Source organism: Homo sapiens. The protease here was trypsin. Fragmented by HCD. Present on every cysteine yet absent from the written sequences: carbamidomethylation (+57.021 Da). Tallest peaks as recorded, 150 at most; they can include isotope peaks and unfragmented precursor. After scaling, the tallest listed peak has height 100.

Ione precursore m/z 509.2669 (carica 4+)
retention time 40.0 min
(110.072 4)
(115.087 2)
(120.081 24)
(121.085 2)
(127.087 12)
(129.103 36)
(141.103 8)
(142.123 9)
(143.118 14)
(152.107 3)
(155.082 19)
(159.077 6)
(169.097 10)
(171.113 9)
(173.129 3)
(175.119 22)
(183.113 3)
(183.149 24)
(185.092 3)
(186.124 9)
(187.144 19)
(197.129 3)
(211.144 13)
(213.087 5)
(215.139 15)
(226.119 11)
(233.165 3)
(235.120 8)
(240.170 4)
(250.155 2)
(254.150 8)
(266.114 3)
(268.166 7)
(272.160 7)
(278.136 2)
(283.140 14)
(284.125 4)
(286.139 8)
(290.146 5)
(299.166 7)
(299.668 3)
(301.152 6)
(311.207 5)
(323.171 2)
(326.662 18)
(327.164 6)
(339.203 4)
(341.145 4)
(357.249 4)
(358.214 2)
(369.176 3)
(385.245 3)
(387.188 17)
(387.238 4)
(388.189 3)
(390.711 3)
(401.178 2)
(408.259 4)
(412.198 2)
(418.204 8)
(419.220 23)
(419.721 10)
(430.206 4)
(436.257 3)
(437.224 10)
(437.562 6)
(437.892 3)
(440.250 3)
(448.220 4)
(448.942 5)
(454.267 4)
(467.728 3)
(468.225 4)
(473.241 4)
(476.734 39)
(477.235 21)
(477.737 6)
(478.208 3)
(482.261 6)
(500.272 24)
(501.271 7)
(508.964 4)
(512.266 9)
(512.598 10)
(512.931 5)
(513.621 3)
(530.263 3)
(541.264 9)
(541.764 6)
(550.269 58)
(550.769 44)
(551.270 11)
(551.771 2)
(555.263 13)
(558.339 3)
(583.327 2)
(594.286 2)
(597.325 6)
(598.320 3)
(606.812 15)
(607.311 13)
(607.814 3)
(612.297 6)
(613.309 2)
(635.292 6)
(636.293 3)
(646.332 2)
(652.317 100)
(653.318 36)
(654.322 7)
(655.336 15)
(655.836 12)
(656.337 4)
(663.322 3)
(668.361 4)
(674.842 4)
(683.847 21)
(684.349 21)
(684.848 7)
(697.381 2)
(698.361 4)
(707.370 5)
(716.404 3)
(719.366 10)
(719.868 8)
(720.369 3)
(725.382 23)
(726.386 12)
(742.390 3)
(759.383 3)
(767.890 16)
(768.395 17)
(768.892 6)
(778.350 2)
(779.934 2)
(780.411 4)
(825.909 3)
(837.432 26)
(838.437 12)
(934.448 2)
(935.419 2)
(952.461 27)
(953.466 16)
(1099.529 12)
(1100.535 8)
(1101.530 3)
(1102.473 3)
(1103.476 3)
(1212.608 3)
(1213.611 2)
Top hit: ITGLDPAGPLFN[Deamidated]GKPHQDR [99%]
Chemical formula: C90H140N26O28
Cleavages seen: 17 of 18
From protein: Lipase member H (LIPH, Q8WWY8)
Taxon: Homo sapiens
Neutral mass: 2033.038 Da
Residues the ladder does not order: I1-T2
Peak assignments:
175.119  y1
290.146  y2
418.204  y3
555.263  y4
278.136  y4++
652.317  y5
326.662  y5++
780.411  y6
390.711  y6++
837.432  y7
419.220  y7++
952.461  y8
476.734  y8++
1099.529  y9
550.269  y9++
1212.608  y10
606.812  y10++
655.336  y11++
437.224  y11+++
683.847  y12++
719.366  y13++
767.890  y14++
512.266  y14+++
215.139  b2
272.160  b3
385.245  b4
500.272  b5
597.325  b6
668.361  b7
725.382  b8
401.178  y3-NH3
635.292  y5-NH3
934.448  y8-H2O
467.728  y8-H2O++
468.225  y8-NH3++
541.264  y9-H2O++
646.332  y11-H2O++
674.842  y12-H2O++
759.383  y14-NH3++
197.129  b2-H2O
254.150  b3-H2O
482.261  b5-H2O
707.370  b8-H2O
187.144  a2
357.249  a4
127.087  int(GP-CO)
141.103  int(PA-CO)
143.118  int(GL-CO)
155.082  int(GP)
159.077  int(TG)
169.097  int(PA)
171.113  int(GL)
183.149  int(PL-CO)
185.092  int(DP-CO)
186.124  int(GK)
211.144  int(PL)
213.087  int(DP)
226.119  int(PAG)
235.120  int(PH)
268.166  int(GPL)
284.125  int(DPA)
286.139  int(GLD)
301.152  int(N[Deamidated]GK)
323.171  int(PAGP)
339.203  int(AGPL)
341.145  int(DPAG)
358.214  int(PLF)
387.188  int(TGLD)
436.257  int(PAGPL)
448.220  int(FN[Deamidated]GK)
473.241  int(PLFN[Deamidated])
478.208  int(PHQD)
530.263  int(PLFN[Deamidated]G)
583.327  int(PAGPLF)
110.072  Imm-H
120.081  Imm-F
121.085  Imm-F isotope
327.164  y5++ isotope
388.189  int(TGLD) isotope
419.721  y7++ isotope
437.562  y11+++ isotope
437.892  y11+++ 2nd isotope
477.235  y8++ isotope
477.737  y8++ 2nd isotope
501.271  b5 isotope
512.598  y14+++ isotope
512.931  y14+++ 2nd isotope
541.764  y9-H2O++ isotope
550.769  y9++ isotope
551.270  y9++ 2nd isotope
551.771  y9++ 3rd isotope
607.311  y10++ isotope
607.814  y10++ 2nd isotope
636.293  y5-NH3 isotope
653.318  y5 isotope
654.322  y5 2nd isotope
655.836  y11++ isotope
656.337  y11++ 2nd isotope
684.349  y12++ isotope
684.848  y12++ 2nd isotope
719.868  y13++ isotope
720.369  y13++ 2nd isotope
726.386  b8 isotope
768.395  y14++ isotope
768.892  y14++ 2nd isotope
838.437  y7 isotope
953.466  y8 isotope
1100.535  y9 isotope
1101.530  y9 2nd isotope
1213.611  y10 isotope